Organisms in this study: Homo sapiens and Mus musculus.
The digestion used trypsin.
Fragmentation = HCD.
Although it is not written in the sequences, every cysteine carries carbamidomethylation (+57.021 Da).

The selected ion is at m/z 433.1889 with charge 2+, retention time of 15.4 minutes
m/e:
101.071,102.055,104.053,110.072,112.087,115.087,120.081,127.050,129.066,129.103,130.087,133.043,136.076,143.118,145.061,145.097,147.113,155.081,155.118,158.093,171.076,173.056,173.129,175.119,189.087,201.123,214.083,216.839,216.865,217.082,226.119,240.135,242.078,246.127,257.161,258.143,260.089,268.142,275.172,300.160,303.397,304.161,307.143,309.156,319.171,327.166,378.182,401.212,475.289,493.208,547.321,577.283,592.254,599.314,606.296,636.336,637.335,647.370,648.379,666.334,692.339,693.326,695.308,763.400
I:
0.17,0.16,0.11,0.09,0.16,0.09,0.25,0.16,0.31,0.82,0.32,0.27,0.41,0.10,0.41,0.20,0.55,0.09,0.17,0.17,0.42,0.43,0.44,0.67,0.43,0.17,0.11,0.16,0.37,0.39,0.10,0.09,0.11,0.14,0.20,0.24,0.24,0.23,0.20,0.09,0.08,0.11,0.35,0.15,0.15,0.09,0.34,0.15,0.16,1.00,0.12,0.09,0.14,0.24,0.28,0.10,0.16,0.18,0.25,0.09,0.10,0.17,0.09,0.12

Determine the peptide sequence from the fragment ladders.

In neutral form, the 2+ precursor at m/z 433.1889 has a mass of 864.363 Da.

Series: y; read from: C-terminus; start: water plus a proton (19.018):
y1 147.113: +128.095 = K
y2 307.143: +160.030 = C(+57.02)
y3 378.182: +71.039 = A
y4 493.208: +115.026 = D
y5 606.296: +113.088 = L/I
y6 693.326: +87.030 = S
Last y -> MH+ (whole peptide): 172.04 = tentatively D + G, order unknown

In the b series, reading runs from the N-terminus and begins at a proton (1.007):
b2 173.056: +172.049 = tentatively D + G, order unknown
b3 260.089: +87.033 = S

Together the steps give (172.049 Da)SLDACK, with each open stretch written as its mass. Leu and Ile weigh the same, so both are written L.

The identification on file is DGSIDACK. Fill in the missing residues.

DG weighs 172.048, for the gap of 172.049.
The whole peptide comes to 864.365 Da, against 864.363 measured.

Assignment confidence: very high, 99%
Interpreted peaks:
y4	493.208
y1-H2O	129.103
y1	147.113
b2	173.056
a2	145.061
y2	307.143
y3	378.182
y1-NH3	130.087
y5	606.296
Imm-C(cam)	133.043
b3	260.089
internal GSI	258.143
y6	693.326
b3-H2O	242.078
internal GSI-H2O	240.135